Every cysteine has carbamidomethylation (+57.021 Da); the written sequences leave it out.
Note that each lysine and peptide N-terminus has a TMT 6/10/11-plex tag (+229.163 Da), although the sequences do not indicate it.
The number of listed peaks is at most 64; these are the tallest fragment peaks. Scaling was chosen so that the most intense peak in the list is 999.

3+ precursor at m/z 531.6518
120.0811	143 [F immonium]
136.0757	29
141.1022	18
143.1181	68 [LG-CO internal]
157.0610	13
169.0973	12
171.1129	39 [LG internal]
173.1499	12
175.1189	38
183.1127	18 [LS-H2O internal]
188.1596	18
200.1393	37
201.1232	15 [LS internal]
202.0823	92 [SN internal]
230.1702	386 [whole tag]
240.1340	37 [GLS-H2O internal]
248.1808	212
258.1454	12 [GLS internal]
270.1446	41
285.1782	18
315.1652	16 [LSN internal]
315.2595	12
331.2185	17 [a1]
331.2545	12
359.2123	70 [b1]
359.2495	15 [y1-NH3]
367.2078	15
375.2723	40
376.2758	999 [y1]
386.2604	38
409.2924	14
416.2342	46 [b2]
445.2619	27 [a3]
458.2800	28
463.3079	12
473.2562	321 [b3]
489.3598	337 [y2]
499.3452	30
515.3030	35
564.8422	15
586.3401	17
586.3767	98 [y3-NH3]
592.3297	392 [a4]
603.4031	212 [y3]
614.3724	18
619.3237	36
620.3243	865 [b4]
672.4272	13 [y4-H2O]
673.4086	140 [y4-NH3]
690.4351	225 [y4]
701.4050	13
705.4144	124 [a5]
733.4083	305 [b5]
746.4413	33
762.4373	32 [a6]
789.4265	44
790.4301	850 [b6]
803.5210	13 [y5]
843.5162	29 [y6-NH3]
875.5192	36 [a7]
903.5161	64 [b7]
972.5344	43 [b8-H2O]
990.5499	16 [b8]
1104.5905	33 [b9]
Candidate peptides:
- Q(+0.98)GGFLGLSNIK | 99%
PTMs: deamidation on Q1 | Molecular formula: C67[13C]8H123N15[15N]2O20 | Theoretical neutral mass: 1591.9339 Da | Backbone bonds with an ion: 10 of 10 | Taxon: Homo sapiens | Precursor neutral mass: 1591.934 Da

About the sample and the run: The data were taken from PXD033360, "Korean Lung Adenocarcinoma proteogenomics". Species of origin: Homo sapiens. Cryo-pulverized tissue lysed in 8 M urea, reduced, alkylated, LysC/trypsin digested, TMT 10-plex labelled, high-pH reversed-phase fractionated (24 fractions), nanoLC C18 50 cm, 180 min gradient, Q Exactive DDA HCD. Sample conditions: material: lung tissue; clinical group: never-smoker lung adenocarcinoma without EGFR or ALK alteration; extract: tryptic peptides, high-pH reversed-phase fraction, global proteome; fraction: 14. Digestion: trypsin. The instrument was Q Exactive, and the fragmentation method was HCD.